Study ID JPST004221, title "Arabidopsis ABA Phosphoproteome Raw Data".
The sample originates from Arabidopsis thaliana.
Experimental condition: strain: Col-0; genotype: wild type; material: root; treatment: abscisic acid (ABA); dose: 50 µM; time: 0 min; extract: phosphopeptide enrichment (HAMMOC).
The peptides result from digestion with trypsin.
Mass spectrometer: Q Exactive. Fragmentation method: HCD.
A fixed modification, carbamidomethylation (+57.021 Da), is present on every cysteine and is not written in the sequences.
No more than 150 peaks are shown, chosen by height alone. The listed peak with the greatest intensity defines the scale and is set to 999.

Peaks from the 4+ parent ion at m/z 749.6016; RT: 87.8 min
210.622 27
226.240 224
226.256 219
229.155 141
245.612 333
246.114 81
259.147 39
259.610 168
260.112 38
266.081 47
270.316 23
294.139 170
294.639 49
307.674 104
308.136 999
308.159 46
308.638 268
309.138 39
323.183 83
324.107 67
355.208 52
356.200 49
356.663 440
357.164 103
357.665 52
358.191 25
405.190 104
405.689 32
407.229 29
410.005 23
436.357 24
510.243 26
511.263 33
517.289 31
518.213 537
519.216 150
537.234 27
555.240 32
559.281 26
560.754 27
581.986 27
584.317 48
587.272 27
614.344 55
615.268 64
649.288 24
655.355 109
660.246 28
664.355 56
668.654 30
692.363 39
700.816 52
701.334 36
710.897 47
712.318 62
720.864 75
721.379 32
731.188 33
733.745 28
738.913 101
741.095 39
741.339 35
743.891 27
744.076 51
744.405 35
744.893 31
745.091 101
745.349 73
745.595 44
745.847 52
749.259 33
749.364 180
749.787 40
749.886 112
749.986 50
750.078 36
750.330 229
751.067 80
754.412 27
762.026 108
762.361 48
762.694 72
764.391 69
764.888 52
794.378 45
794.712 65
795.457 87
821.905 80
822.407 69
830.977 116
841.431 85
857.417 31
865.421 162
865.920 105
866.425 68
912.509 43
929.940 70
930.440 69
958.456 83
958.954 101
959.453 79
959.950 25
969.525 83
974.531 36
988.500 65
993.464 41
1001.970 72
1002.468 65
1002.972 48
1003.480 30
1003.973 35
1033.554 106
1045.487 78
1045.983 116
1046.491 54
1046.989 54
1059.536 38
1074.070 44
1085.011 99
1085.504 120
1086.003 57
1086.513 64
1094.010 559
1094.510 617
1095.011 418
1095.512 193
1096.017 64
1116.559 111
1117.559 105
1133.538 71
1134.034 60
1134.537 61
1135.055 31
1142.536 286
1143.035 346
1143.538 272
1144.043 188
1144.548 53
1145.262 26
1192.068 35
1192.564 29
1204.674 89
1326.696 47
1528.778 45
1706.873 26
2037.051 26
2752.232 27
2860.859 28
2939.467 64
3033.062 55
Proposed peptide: RS[+79.9663]PPPPPPSSGESDSGGPLGAFWATQHAK
Confidence: 99%
Other candidates: n/a
Modifications: phosphorylation on S2
Elemental formula: C129H192N37O44P
Monoisotopic mass: 2994.3661 Da
Precursor mass error: +3.7 ppm
Share of listed intensity explained: 70%
Bonds covered: 21 of 28
Neutral mass: 2994.377 Da
Order not shown by the fragments: R1-S2, S15-G16, P18-L19, T25-Q26, H27-K29
Ion assignments: 210.622 = b4-H3PO4 2+ | 259.147 = b5-H3PO4 2+ | 259.610 = b4 2+ | 260.112 = b4 2+ isotope | 307.674 = b6-H3PO4 2+ | 308.136 = b5 2+ | 308.638 = b5 2+ isotope | 309.138 = b5 2+ 2nd isotope | 323.183 = b3-H3PO4 | 324.107 = b2 | 355.208 = y3 | 356.200 = b7-H3PO4 2+ | 356.663 = b6 2+ | 357.164 = b6 2+ isotope | 357.665 = b6 2+ 2nd isotope | 405.190 = b7 2+ | 405.689 = b7 2+ isotope | 517.289 = b5-H3PO4 | 518.213 = b4 | 519.216 = b4 isotope | 555.240 = internal-PPSSGE | 584.317 = y5 | 587.272 = a5 | 614.344 = b6-H3PO4 | 615.268 = b5 | 655.355 = y6 | 692.363 = y13 2+ | 712.318 = b6 | 745.091 = prec-H2O 4+ | 745.349 = prec-NH3 4+ | 745.595 = prec-NH3 4+ isotope | 745.847 = prec-NH3 4+ 2nd isotope | 762.026 = y23 3+ | 762.361 = y23 3+ isotope | 762.694 = y23 3+ 2nd isotope | 764.391 = y15 2+ | 764.888 = y15 2+ isotope | 794.378 = y24 3+ | 794.712 = y24 3+ isotope | 821.905 = y16 2+ | 822.407 = y16 2+ isotope | 841.431 = y7 | 865.421 = y17 2+ | 865.920 = y17 2+ isotope | 866.425 = y17 2+ 2nd isotope | 929.940 = y18 2+ | 930.440 = y18 2+ isotope | 958.456 = y19 2+ | 958.954 = y19 2+ isotope | 959.453 = y19 2+ 2nd isotope | 959.950 = y19 2+ 3rd isotope | 988.500 = y8 | 993.464 = b9 | 1001.970 = y20 2+ | 1002.468 = y20 2+ isotope | 1002.972 = y20 2+ 2nd isotope | 1003.480 = y20 2+ 3rd isotope | 1045.487 = y21 2+ | 1045.983 = y21 2+ isotope | 1046.491 = y21 2+ 2nd isotope | 1046.989 = y21 2+ 3rd isotope | 1059.536 = y9 | 1085.011 = y22-H2O 2+ | 1085.504 = y22-H2O 2+ isotope | 1086.003 = y22-H2O 2+ 2nd isotope | 1086.513 = y22-H2O 2+ 3rd isotope | 1094.010 = y22 2+ | 1094.510 = y22 2+ isotope | 1095.011 = y22 2+ 2nd isotope | 1095.512 = y22 2+ 3rd isotope | 1116.559 = y10 | 1117.559 = y10 isotope | 1133.538 = y23-H2O 2+ | 1134.034 = y23-H2O 2+ isotope | 1134.537 = y23-H2O 2+ 2nd isotope | 1142.536 = y23 2+ | 1143.035 = y23 2+ isotope | 1143.538 = y23 2+ 2nd isotope | 1144.043 = y23 2+ 3rd isotope | 1326.696 = y12